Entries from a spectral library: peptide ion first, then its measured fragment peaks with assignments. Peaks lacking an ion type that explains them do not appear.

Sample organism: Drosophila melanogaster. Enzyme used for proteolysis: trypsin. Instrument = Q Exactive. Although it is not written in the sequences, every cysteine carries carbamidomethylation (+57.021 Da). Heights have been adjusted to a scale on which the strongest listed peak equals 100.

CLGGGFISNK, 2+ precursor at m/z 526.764
x=120.081 | height=54.2 | id=immonium F
x=129.102 | height=34.5 | id=y1-H2O
x=130.086 | height=4.0 | id=y1-NH3
x=147.112 | height=22.3 | id=y1
x=172.071 | height=3.4 | id=int GGG
x=244.132 | height=4.5 | id=y2-NH3
x=261.156 | height=20.3 | id=y2
x=304.669 | height=2.6 | id=y5²⁺
x=331.161 | height=4.6 | id=y3-NH3
x=348.187 | height=100.0 | id=y3
x=461.272 | height=56.1 | id=y4
x=608.338 | height=21.8 | id=y5
x=665.357 | height=29.0 | id=y6
x=722.382 | height=11.9 | id=y7
x=779.404 | height=34.3 | id=y8
ID confidence: 0.99

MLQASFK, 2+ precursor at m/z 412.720
x=101.071 | height=7.5 | id=immonium Q
x=104.053 | height=20.0 | id=immonium M
x=120.081 | height=100.0 | id=immonium F
x=129.102 | height=24.2 | id=y1-H2O
x=130.086 | height=10.4 | id=y1-NH3
x=147.112 | height=16.2 | id=y1
x=217.137 | height=53.9 | id=a2
x=294.180 | height=4.9 | id=y2
x=381.213 | height=5.9 | id=y3
x=452.247 | height=4.7 | id=y4
x=580.308 | height=8.4 | id=y5
x=676.365 | height=4.6 | id=y6-NH3
ID confidence: 0.99